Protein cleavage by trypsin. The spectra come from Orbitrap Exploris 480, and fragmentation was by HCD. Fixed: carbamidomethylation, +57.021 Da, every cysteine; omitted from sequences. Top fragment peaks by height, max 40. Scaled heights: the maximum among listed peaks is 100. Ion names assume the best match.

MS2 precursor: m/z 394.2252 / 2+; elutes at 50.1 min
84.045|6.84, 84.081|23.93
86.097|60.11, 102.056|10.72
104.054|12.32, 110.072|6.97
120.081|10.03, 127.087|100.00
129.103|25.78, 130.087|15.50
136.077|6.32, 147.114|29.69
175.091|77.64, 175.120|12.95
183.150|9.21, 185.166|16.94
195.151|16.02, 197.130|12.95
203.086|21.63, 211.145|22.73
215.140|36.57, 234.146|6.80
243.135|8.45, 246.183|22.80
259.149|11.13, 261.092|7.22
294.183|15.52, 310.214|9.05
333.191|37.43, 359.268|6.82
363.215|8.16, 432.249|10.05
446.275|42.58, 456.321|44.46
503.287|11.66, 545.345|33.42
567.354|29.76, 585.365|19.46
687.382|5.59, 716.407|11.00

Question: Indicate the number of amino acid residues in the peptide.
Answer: 7 amino acid residues.

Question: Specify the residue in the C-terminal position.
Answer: Lysine, K.

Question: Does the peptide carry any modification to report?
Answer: No, there is none to report.

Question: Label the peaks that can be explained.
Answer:
- 147.114: y_1+ +K
- 246.183: y_2+ +V
- 359.268: y_3+ +L
- 456.321: y_4+ +P
- 585.365: y_5+ +E
- 716.407: y_6+ +M
- 203.086: b_2+ +AM
- 129.103: y_1-H2O+
- 130.087: y_1-NH3+
- 567.354: y_5-H2O+
- 175.091: a_2+
- 183.150: PL-CO internal
- 211.145: PL internal
- 261.092: ME internal
- 310.214: PLV internal
- 84.045: imm. E-H2O
- 84.081: imm. K-NH3
- 86.097: imm. L/I
- 102.056: imm. E
- 104.054: imm. M

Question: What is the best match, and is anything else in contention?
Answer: AMEPLVK, 0.99